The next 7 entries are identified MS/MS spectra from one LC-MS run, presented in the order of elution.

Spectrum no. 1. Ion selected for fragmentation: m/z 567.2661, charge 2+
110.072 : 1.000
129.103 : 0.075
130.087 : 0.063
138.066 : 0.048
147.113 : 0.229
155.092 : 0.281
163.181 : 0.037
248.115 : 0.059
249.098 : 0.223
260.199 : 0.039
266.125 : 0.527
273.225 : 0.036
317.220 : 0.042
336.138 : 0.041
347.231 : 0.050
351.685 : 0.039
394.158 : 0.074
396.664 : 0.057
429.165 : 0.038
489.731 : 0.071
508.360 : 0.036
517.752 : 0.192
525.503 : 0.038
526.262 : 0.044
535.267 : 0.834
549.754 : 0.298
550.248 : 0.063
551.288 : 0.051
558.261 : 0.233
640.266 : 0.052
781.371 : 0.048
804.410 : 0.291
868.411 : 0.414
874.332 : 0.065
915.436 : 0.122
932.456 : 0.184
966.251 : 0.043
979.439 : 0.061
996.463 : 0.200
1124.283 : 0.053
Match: HQSTEGM[+15.9949]SIK
Assignment confidence: 99%
Intensity explained: 74%
Protein: Solute carrier family 66 member 2 (SLC66A2, Q8N2U9)
Organism: Homo sapiens
Neutral mass: 1132.518 Da
Fragment ions:
* 110.072 = imm. H
* 129.103 = y1-H2O
* 130.087 = y1-NH3
* 147.113 = y1
* 248.115 = b2-H2O
* 249.098 = b2-NH3
* 260.199 = y2
* 266.125 = b2
* 347.231 = y3
* 394.158 = b7^2
* 429.165 = b8-NH3^2
* 489.731 = y9-H2O^2
* 535.267 = p-CH4SO^2
* 551.288 = y5
* 558.261 = p-H2O^2
* 640.266 = b6
* 781.371 = y7
* 804.410 = y8-CH4SO
* 868.411 = y8
* 874.332 = b8
* 979.439 = y9-NH3
* 996.463 = y9

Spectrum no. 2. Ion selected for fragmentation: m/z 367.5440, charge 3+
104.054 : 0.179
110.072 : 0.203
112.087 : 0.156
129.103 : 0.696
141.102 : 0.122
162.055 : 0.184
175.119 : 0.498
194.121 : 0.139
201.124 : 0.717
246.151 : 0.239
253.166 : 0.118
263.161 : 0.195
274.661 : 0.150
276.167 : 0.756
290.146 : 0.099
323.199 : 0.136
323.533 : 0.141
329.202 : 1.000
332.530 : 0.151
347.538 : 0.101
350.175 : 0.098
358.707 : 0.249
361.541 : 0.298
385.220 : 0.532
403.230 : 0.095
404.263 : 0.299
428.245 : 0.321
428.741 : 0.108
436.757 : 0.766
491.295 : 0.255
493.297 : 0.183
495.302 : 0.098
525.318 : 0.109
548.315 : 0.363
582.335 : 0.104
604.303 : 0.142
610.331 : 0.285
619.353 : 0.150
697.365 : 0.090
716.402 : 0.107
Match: DLRPAGSKTR
Assignment confidence: 99%
Intensity explained: 72%
Protein: Very-long-chain enoyl-CoA reductase (TECR, Q9NZ01)
Organism: Homo sapiens
Neutral mass: 1099.610 Da
Fragment ions:
* 112.087 = imm. R-NH3
* 175.119 = y1
* 194.121 = y3-NH3^2
* 201.124 = a2
* 246.151 = y4^2
* 274.661 = y5^2
* 276.167 = y2
* 329.202 = y9^3
* 358.707 = y7^2
* 361.541 = p-H2O^3
* 385.220 = b3
* 404.263 = y3
* 428.245 = y8-NH3^2
* 436.757 = y8^2
* 491.295 = y4
* 493.297 = y9^2
* 548.315 = y5
* 582.335 = a6
* 610.331 = b6
* 619.353 = y6
* 697.365 = b7
* 716.402 = y7

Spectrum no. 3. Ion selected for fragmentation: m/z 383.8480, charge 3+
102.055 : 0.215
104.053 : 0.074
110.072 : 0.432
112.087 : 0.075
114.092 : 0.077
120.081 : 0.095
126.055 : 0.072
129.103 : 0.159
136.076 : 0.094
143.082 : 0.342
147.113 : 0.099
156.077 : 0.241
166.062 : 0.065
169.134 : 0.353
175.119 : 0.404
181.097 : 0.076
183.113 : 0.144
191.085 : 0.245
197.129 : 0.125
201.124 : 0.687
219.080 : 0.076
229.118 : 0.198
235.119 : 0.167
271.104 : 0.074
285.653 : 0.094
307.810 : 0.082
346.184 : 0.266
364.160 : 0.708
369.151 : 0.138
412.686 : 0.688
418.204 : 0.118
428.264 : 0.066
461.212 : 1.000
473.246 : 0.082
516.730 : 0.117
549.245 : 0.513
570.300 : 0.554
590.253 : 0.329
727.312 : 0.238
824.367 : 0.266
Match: VEPPHEN[+0.9840]GNR
Assignment confidence: 98%
Intensity explained: 60%
Protein: Serine/threonine-protein phosphatase 6 regulatory subunit 2 (PPP6R2, O75170)
Organism: Homo sapiens
Neutral mass: 1148.522 Da
Fragment ions:
* 102.055 = imm. E
* 110.072 = imm. H
* 112.087 = imm. R-NH3
* 175.119 = y1
* 201.124 = a2
* 229.118 = b2
* 235.119 = internal PH
* 307.810 = y8^3
* 346.184 = y3
* 364.160 = y6^2
* 412.686 = y7^2
* 461.212 = y4
* 516.730 = y9-H2O^2
* 590.253 = y5
* 727.312 = y6
* 824.367 = y7

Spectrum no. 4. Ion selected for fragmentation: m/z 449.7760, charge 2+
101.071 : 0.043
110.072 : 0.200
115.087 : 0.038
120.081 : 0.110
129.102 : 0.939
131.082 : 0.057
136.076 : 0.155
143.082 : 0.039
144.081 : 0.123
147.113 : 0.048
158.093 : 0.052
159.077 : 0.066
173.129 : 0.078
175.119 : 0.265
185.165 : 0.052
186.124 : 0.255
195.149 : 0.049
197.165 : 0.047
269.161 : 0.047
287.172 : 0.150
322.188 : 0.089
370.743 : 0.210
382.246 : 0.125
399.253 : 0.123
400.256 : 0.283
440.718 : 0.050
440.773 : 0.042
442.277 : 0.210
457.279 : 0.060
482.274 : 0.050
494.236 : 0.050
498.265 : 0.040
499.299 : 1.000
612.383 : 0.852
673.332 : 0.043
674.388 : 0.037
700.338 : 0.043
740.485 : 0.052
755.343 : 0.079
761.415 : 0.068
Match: TGKLGPGLR
Assignment confidence: 99%
Intensity explained: 62%
Protein: Thiosulfate sulfurtransferase (TST, Q16762)
Organism: Homo sapiens
Neutral mass: 897.537 Da
Fragment ions:
* 131.082 = a2
* 158.093 = y1-NH3
* 159.077 = b2
* 175.119 = y1
* 186.124 = internal GK
* 269.161 = b3-H2O
* 287.172 = b3
* 370.743 = y7^2
* 382.246 = b4-H2O
* 399.253 = y8^2
* 400.256 = b4
* 440.773 = p-H2O^2
* 442.277 = y4
* 457.279 = b5
* 482.274 = y5-NH3
* 499.299 = y5
* 612.383 = y6
* 740.485 = y7

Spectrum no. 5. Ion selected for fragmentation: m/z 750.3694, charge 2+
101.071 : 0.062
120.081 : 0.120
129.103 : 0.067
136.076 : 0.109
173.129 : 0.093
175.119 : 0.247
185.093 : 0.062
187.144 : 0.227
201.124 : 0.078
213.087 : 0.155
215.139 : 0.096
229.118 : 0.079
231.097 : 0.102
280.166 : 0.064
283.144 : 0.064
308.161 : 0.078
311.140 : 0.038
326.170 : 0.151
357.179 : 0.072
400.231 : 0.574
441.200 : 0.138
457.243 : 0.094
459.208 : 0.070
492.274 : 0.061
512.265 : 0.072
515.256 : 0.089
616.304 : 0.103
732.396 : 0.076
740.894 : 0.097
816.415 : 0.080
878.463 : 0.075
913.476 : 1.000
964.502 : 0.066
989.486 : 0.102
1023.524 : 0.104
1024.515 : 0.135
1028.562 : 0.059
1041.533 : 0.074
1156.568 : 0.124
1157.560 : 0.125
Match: ETLDQPSLTDPQR
Assignment confidence: 99%
Intensity explained: 77%
Protein: Transmembrane protein 143 (TMEM143, Q96AN5)
Organism: Homo sapiens
Neutral mass: 1498.724 Da
Fragment ions:
* 101.071 = imm. Q
* 173.129 = internal SL-CO
* 175.119 = y1
* 185.093 = internal PS
* 187.144 = internal TL-CO
* 201.124 = internal SL
* 213.087 = b2-H2O
* 215.139 = internal TL
* 229.118 = internal LD
* 231.097 = b2
* 326.170 = b3-H2O
* 357.179 = internal LDQ
* 400.231 = y3
* 441.200 = b4-H2O
* 457.243 = y8^2
* 459.208 = b4
* 512.265 = y9-H2O^2
* 515.256 = y4
* 616.304 = y5
* 816.415 = y7
* 913.476 = y8
* 1023.524 = y9-H2O
* 1024.515 = y9-NH3
* 1041.533 = y9
* 1156.568 = y10

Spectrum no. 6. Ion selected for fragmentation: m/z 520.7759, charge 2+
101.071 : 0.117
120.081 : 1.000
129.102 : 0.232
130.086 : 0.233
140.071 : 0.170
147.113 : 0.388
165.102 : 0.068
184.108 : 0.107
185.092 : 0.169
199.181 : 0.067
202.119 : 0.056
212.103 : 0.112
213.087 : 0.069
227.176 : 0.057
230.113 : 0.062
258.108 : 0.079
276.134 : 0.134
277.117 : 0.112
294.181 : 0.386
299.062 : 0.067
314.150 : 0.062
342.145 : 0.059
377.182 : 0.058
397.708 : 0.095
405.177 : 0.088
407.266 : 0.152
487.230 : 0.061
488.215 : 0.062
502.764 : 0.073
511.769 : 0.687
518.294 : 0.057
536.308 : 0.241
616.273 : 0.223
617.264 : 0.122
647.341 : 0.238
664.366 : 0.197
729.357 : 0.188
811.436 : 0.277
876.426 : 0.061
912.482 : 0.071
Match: QTFQELFK
Assignment confidence: 99%
Intensity explained: 83%
Protein: Cytosolic beta-glucosidase (GBA3, Q9H227)
Organism: Homo sapiens
Neutral mass: 1039.537 Da
Fragment ions:
* 101.071 = a1
* 120.081 = imm. F
* 129.102 = y1-H2O
* 130.086 = y1-NH3
* 147.113 = y1
* 202.119 = a2
* 212.103 = b2-H2O
* 213.087 = b2-NH3
* 230.113 = b2
* 258.108 = internal QE
* 276.134 = internal FQ
* 294.181 = y2
* 377.182 = b3
* 397.708 = y6-NH3^2
* 405.177 = internal FQE
* 407.266 = y3
* 487.230 = b4-H2O
* 488.215 = b4-NH3
* 511.769 = p-H2O^2
* 518.294 = y4-H2O
* 536.308 = y4
* 616.273 = b5-H2O
* 647.341 = y5-NH3
* 664.366 = y5
* 729.357 = b6-H2O
* 811.436 = y6
* 876.426 = b7-H2O
* 912.482 = y7

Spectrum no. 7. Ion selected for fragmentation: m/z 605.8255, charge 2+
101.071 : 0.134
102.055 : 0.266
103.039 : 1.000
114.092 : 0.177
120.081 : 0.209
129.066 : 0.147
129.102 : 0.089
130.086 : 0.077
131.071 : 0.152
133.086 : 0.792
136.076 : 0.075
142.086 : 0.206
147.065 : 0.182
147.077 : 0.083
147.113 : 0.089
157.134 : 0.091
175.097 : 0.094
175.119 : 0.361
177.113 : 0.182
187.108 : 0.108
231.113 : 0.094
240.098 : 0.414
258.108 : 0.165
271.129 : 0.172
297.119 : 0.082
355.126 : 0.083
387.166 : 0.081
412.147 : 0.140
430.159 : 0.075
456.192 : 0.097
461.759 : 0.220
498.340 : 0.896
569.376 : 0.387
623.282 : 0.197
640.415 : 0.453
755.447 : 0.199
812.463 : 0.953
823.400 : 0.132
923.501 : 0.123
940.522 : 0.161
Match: [+42.0106]-VEQGDAAPLLR
Assignment confidence: 99%
Intensity explained: 56%
Protein: DENN domain-containing protein 11 (DENND11, A4D1U4)
Organism: Homo sapiens
Neutral mass: 1209.636 Da
Fragment ions:
* 101.071 = imm. Q
* 102.055 = imm. E
* 114.092 = a1
* 142.086 = b1
* 175.119 = y1
* 240.098 = internal EQ-H2O
* 258.108 = internal EQ
* 271.129 = b2
* 430.159 = internal EQGD
* 461.759 = y9-H2O^2
* 498.340 = y4
* 569.376 = y5
* 640.415 = y6
* 755.447 = y7
* 812.463 = y8
* 923.501 = y9-NH3
* 940.522 = y9

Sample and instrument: The material is from Homo sapiens. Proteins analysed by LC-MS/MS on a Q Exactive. The sample: method: Q Exactive, LC-MS/MS. Cleavage enzyme: trypsin. The data were collected using HCD fragmentation.